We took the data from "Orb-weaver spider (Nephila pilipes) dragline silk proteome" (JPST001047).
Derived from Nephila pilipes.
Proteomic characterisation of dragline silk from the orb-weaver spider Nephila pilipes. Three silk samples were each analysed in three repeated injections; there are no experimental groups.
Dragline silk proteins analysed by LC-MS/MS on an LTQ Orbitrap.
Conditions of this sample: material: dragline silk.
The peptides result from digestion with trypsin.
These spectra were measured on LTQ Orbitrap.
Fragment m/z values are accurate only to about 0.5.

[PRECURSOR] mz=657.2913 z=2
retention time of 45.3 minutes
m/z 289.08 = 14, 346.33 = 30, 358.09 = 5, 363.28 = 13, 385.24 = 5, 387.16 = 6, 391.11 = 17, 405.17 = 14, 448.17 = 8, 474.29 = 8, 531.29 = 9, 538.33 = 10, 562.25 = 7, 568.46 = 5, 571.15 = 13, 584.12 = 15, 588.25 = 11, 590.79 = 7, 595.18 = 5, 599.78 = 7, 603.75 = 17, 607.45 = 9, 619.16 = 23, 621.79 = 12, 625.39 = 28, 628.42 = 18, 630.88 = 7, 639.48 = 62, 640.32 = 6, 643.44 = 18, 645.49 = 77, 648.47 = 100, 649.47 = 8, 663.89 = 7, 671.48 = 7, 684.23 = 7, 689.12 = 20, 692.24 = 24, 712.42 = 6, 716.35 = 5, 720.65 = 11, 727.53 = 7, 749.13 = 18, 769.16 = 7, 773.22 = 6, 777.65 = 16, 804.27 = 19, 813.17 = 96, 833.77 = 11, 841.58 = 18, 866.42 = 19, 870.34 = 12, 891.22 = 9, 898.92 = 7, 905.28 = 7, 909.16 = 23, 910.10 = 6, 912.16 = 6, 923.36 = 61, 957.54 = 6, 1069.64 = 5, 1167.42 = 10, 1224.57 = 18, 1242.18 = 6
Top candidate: GIGYGPGSGYGGGSGA
Reliability: possible
Other candidates: GLGYGPGSGYGGGSGA (possible)
I/L variants: identical fragment masses.
Precursor neutral mass: 1312.568 Da
Ion assignments, assuming the first:
  405.17 y6
  568.46 y7
  625.39 y8
  712.42 y9
  769.16 y10
  866.42 y11
  923.36 y12
  391.11 b4
  448.17 b5
  689.12 b8
  1167.42 b14
  1224.57 b15
  387.16 y6-H2O
  905.28 y12-H2O
  584.12 b7-H2O
  671.48 b8-H2O
  363.28 a4
  648.47 p-H2O^2+